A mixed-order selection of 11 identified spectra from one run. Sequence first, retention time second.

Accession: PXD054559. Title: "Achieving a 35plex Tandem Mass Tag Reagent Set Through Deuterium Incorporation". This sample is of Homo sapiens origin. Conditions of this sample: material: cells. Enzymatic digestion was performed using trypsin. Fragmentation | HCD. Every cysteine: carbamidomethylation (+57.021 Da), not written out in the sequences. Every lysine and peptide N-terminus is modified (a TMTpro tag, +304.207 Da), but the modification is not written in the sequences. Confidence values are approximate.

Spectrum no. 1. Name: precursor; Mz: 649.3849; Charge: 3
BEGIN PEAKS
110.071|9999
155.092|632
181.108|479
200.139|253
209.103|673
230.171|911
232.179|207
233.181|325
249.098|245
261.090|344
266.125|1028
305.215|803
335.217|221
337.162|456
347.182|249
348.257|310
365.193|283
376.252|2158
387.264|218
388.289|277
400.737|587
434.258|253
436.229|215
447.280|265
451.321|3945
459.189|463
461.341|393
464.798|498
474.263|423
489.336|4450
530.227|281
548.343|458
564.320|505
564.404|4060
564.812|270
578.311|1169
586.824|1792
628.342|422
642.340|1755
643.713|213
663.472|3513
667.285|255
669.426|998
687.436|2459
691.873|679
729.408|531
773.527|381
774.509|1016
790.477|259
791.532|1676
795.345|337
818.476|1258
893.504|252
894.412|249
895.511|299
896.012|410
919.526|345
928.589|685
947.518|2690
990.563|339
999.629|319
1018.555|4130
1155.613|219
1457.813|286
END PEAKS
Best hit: ALPTMEAHQVIK
Conf.: firm, 99%
Peak assignments:
451.321,y1 +K
564.404,y2 +I
663.472,y3 +V
791.532,y4 +Q
928.589,y5 +H
464.798,y5^2+
999.629,y6 +A
1457.813,y10
729.408,y10^2+
376.252,b1 +A
489.336,b2 +L
687.436,b4 +PT
818.476,b5 +M
947.518,b6 +E
1018.555,b7 +A
1155.613,b8 +H
578.311,b8^2+
642.340,b9^2+ +Q
691.873,b10^2+ +V
774.509,y4-NH3
669.426,b4-H2O
348.257,a1
461.341,a2
790.477,a5
919.526,a6
990.563,a7
643.713,precursor-NH3^3+
181.108,int AH-CO
209.103,int AH
261.090,int ME
266.125,int HQ
337.162,int AHQ
365.193,int HQV
436.229,int AHQV
459.189,int PTME
530.227,int PTMEA
667.285,int PTMEAH
110.071,imm. H
305.215,tag ion
RT (min): 49.4

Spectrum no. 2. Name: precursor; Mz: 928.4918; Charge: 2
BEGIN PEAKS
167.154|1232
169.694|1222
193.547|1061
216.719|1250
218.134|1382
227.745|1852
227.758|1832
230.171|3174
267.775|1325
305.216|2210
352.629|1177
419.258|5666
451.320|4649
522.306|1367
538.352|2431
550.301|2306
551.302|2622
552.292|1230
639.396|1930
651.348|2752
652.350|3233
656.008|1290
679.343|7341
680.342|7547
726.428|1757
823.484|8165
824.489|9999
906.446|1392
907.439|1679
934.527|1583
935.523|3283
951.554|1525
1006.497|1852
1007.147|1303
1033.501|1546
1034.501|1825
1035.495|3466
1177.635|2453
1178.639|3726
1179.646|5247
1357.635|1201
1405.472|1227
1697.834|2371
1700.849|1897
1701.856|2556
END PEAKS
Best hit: NMEPEQPSTSK
Conf.: firm, 99%
Peak assignments:
451.320,y1 +K
538.352,y2 +S
639.396,y3 +T
726.428,y4 +S
823.484,y5 +P
951.554,y6 +Q
1177.635,y8 +PE
419.258,b1 +N
550.301,b2 +M
679.343,b3 +E
1033.501,b6 +PEQ
934.527,y6-NH3
522.306,a2
651.348,a3
305.216,tag ion
1034.501,b6 iso1
RT (min): 20.9

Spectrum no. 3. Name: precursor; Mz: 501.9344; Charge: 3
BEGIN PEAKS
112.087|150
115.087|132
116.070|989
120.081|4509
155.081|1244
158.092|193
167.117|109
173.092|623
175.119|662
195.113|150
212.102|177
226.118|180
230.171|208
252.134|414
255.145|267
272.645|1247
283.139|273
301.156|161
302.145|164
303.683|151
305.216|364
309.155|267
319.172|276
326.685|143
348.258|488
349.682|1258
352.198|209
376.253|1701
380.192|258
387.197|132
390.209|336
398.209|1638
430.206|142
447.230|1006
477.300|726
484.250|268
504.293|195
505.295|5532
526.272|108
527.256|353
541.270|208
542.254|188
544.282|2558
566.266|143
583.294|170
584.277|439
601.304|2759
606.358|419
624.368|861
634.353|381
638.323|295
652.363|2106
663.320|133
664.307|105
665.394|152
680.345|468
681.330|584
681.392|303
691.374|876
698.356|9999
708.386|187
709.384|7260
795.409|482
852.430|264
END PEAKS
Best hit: AEFGPPGPGAGSR
Conf.: firm, 99%
Peak assignments:
175.119,y1 +R
319.172,y3 +GS
390.209,y4 +A
447.230,y5 +G
544.282,y6 +P
272.645,y6^2+
601.304,y7 +G
301.156,y7^2+
698.356,y8 +P
349.682,y8^2+
795.409,y9 +P
398.209,y9^2+
852.430,y10 +G
376.253,b1 +A
505.295,b2 +E
652.363,b3 +F
709.384,b4 +G
158.092,y1-NH3
302.145,y3-NH3
430.206,y5-NH3
526.272,y6-H2O
527.256,y6-NH3
583.294,y7-H2O
584.277,y7-NH3
680.345,y8-H2O
681.330,y8-NH3
634.353,b3-H2O
691.374,b4-H2O
348.258,a1
477.300,a2
624.368,a3
681.392,a4
155.081,int GP
167.117,int PP-CO
195.113,int PP
212.102,int GPG
226.118,int PGA
252.134,int GPP
283.139,int GPGA
309.155,int GPPG
380.192,int PGPGA
112.087,imm. R-NH3
120.081,imm. F
305.216,tag ion
RT (min): 25.4

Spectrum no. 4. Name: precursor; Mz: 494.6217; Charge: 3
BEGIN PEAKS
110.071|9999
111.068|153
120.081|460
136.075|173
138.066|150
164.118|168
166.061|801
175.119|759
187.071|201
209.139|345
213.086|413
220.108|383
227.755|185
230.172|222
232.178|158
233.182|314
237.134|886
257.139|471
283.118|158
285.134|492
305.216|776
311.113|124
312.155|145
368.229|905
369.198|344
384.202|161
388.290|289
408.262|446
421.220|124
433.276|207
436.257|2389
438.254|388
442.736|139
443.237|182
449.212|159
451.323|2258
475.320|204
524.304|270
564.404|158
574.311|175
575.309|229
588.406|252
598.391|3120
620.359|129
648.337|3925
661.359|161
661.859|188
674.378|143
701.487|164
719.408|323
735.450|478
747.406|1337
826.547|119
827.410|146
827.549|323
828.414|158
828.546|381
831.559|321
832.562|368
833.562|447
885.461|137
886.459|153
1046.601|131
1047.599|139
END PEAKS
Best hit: MPDVHFK
Conf.: firm, 98%
Peak assignments:
451.323,y1 +K
598.391,y2 +F
735.450,y3 +H
368.229,y3^2+
1046.601,y6 +PDV
436.257,b1 +M
648.337,b3 +PD
747.406,b4 +V
442.736,b5^2+ +H
408.262,a1
719.408,a4
209.139,int VH-CO
213.086,int PD
237.134,int VH
257.139,int HF-CO
285.134,int HF
312.155,int PDV
384.202,int VHF
110.071,imm. H
120.081,imm. F
305.216,tag ion
1047.599,y6 iso1
RT (min): 47.2

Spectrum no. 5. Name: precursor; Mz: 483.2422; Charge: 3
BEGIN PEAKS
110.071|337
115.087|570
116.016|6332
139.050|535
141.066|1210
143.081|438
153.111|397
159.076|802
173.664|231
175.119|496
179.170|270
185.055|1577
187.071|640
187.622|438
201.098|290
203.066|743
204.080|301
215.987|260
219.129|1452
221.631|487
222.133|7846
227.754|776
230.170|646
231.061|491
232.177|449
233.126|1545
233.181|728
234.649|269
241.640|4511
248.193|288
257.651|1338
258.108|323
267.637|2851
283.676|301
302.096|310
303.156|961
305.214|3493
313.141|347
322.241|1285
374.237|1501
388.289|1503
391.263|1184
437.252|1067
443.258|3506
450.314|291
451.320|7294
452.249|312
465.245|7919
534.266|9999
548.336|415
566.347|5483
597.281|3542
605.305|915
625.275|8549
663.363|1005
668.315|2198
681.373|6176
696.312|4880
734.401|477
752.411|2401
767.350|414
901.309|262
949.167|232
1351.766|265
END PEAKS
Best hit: CCAADDK
Conf.: firm, 99%
Peak assignments:
451.320,y1 +K
566.347,y2 +D
283.676,y2^2+
681.373,y3 +D
752.411,y4 +A
465.245,b1 +C
625.275,b2 +C
696.312,b3 +A
767.350,b4 +A
548.336,y2-H2O
663.363,y3-H2O
734.401,y4-H2O
437.252,a1
597.281,a2
668.315,a3
115.087,int AA-CO
143.081,int AA
159.076,int AD-CO
187.071,int AD
203.066,int DD-CO
231.061,int DD
258.108,int AAD
302.096,int ADD
305.214,tag ion
RT (min): 12.5

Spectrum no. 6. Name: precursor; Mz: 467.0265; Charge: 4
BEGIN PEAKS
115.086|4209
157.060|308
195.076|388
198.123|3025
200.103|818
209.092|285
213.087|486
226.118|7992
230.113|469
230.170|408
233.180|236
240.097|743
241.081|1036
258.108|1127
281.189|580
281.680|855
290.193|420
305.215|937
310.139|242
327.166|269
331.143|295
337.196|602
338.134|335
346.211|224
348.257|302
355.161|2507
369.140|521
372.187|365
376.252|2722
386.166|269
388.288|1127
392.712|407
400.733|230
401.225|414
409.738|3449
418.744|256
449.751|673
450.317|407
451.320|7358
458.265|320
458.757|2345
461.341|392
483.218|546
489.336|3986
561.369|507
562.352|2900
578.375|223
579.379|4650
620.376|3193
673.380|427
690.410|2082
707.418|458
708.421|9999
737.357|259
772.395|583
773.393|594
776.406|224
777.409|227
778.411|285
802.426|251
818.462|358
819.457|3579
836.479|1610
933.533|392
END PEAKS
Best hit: AIMAQLPQEQK
Conf.: firm, 99%
Peak assignments:
451.320,y1 +K
579.379,y2 +Q
290.193,y2^2+
708.421,y3 +E
836.479,y4 +Q
418.744,y4^2+
933.533,y5 +P
376.252,b1 +A
489.336,b2 +I
620.376,b3 +M
561.369,y2-H2O
562.352,y2-NH3
281.680,y2-NH3^2+
690.410,y3-H2O
818.462,y4-H2O
409.738,y4-H2O^2+
458.265,y5-H2O^2+
458.757,y5-NH3^2+
348.257,a1
461.341,a2
198.123,int PQ-CO
200.103,int AQ
226.118,int PQ
230.113,int QE-CO
240.097,int QE-H2O
258.108,int QE
331.143,int MAQ
355.161,int PQE
386.166,int QEQ
483.218,int PQEQ
305.215,tag ion
RT (min): 52.5

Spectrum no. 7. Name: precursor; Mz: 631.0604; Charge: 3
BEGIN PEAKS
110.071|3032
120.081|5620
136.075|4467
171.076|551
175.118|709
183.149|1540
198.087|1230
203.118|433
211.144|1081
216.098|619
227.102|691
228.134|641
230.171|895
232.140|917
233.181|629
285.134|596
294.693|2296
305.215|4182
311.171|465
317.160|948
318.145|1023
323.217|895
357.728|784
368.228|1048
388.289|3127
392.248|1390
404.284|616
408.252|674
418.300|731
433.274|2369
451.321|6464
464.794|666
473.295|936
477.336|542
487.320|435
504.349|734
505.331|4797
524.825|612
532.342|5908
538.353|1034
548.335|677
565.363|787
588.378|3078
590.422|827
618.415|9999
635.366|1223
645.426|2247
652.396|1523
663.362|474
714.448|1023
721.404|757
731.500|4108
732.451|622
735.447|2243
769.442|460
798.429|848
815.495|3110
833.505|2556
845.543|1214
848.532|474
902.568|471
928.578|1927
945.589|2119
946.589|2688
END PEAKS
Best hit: QVISTLPIFHK
Conf.: firm, 99%
Peak assignments:
451.321,y1 +K
588.378,y2 +H
294.693,y2^2+
735.447,y3 +F
368.228,y3^2+
848.532,y4 +I
945.589,y5 +P
473.295,y5^2+
433.274,b1 +Q
532.342,b2 +V
645.426,b3 +I
732.451,b4 +S
833.505,b5 +T
946.589,b6 +L
714.448,b4-H2O
815.495,b5-H2O
928.578,b6-H2O
504.349,a2
183.149,int LP-CO
211.144,int LP
285.134,int FH
110.071,imm. H
120.081,imm. F
305.215,tag ion
RT (min): 77.3

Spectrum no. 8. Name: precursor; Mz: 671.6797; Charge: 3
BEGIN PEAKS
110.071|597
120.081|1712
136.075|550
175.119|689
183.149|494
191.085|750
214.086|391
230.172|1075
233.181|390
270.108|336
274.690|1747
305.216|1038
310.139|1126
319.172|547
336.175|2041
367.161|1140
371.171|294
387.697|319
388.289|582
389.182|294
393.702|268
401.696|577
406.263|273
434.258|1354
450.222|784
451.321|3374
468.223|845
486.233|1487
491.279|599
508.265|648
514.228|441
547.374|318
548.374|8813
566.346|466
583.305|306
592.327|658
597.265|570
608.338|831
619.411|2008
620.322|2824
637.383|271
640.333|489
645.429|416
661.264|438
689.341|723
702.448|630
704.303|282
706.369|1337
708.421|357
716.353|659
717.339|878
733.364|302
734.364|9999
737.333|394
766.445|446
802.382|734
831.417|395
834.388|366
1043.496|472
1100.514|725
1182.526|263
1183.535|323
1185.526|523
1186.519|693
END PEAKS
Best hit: EGENPPDGFM[Oxidation]APK
Conf.: firm, 99%
Peak assignments:
451.321,y1 +K
548.374,y2 +P
274.690,y2^2+
619.411,y3 +A
766.445,y4 +M[Oxidation]
640.333,y9^2+
434.258,b1 +E
491.279,b2 +G
620.322,b3 +E
734.364,b4 +N
831.417,b5 +P
1043.496,b7 +PD
1100.514,b8 +G
702.448,y4-CH4SO
608.338,y9-CH4SO^2+
716.353,b4-H2O
717.339,b4-NH3
406.263,a1
592.327,a3
706.369,a4
270.108,int PDG
310.139,int PPD
367.161,int PPDG
514.228,int PPDGF
661.264,int PPDGFM[Oxidation]
120.081,imm. F
305.216,tag ion
RT (min): 35.7

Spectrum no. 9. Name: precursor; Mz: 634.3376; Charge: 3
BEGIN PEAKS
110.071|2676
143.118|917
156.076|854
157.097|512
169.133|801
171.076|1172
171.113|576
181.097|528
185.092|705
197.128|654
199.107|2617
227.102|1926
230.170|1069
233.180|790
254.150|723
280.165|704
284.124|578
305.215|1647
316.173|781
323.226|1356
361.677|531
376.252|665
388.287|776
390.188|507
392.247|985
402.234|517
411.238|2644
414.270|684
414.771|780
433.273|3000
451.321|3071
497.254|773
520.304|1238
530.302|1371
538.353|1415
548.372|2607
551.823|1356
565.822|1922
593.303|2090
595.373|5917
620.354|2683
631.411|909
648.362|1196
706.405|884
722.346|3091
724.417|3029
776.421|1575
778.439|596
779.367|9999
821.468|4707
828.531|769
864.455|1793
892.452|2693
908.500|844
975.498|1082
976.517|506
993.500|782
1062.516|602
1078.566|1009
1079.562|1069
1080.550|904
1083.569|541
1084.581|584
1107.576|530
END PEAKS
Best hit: QCEGITSPEGSK
Conf.: firm, 99%
Peak assignments:
451.321,y1 +K
538.353,y2 +S
595.373,y3 +G
724.417,y4 +E
821.468,y5 +P
411.238,y5^2+
908.500,y6 +S
433.273,b1 +Q
593.303,b2 +C
722.346,b3 +E
779.367,b4 +G
892.452,b5 +I
993.500,b6 +T
706.405,y4-H2O
402.234,y5-H2O^2+
975.498,b6-H2O
1062.516,b7-H2O
864.455,a5
143.118,int GI-CO
157.097,int SP-CO
171.113,int GI
185.092,int SP
199.107,int PE-CO
227.102,int PE
284.124,int PEG
305.215,tag ion
RT (min): 21.7

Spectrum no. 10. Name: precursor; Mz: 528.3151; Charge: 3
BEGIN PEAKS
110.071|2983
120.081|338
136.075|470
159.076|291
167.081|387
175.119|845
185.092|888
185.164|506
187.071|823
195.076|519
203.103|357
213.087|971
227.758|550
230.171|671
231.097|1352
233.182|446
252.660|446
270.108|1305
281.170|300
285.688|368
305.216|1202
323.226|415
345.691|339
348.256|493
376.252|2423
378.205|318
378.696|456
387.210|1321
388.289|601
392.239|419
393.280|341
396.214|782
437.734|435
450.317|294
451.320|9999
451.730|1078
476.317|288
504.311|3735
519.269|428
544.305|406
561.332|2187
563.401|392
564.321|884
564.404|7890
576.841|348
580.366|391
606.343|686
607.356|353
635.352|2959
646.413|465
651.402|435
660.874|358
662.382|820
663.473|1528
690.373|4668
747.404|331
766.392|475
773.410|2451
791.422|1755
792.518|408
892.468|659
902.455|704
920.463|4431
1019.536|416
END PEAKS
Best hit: AQGETEVLK
Conf.: firm, 99%
Peak assignments:
451.320,y1 +K
564.404,y2 +L
663.473,y3 +V
792.518,y4 +E
376.252,b1 +A
504.311,b2 +Q
561.332,b3 +G
690.373,b4 +E
791.422,b5 +T
920.463,b6 +E
1019.536,b7 +V
544.305,b3-NH3
773.410,b5-H2O
902.455,b6-H2O
348.256,a1
476.317,a2
662.382,a4
892.468,a6
159.076,int GE-CO
187.071,int GE
203.103,int ET-CO
213.087,int ET-H2O
231.097,int ET
305.216,tag ion
RT (min): 30.4

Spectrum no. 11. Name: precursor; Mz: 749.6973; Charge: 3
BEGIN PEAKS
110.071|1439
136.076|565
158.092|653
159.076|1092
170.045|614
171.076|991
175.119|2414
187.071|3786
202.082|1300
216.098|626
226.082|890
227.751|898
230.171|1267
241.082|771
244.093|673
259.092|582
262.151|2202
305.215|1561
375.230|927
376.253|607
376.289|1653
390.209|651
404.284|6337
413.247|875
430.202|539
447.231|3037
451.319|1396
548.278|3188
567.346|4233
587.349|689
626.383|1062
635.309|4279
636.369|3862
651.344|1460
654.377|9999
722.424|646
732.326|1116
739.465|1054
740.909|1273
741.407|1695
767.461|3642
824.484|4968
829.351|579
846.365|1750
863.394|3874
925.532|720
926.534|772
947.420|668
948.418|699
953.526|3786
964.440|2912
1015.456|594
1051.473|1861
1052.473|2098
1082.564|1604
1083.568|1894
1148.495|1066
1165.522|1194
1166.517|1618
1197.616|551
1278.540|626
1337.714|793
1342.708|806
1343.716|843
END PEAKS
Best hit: VYSLGEENSTNNSTGQSR
Conf.: firm, 99%
Peak assignments:
175.119,y1 +R
262.151,y2 +S
390.209,y3 +Q
447.231,y4 +G
548.278,y5 +T
635.309,y6 +S
863.394,y8 +NN
964.440,y9 +T
1051.473,y10 +S
1165.522,y11 +N
404.284,b1 +V
567.346,b2 +Y
654.377,b3 +S
767.461,b4 +L
824.484,b5 +G
953.526,b6 +E
1082.564,b7 +E
158.092,y1-NH3
430.202,y4-NH3
732.326,y7-NH3
846.365,y8-NH3
947.420,y9-NH3
1148.495,y11-NH3
636.369,b3-H2O
376.289,a1
626.383,a3
739.465,a4
925.532,a6
159.076,int TG
187.071,int GE
202.082,int NS
216.098,int TN
226.082,int EN-H2O
241.082,int EE-H2O
244.093,int EN
259.092,int EE
136.076,imm. Y
305.215,tag ion
926.534,a6 iso1
948.418,y9-NH3 iso1
1052.473,y10 iso1
1083.568,b7 iso1
1166.517,y11 iso1
RT (min): 25.8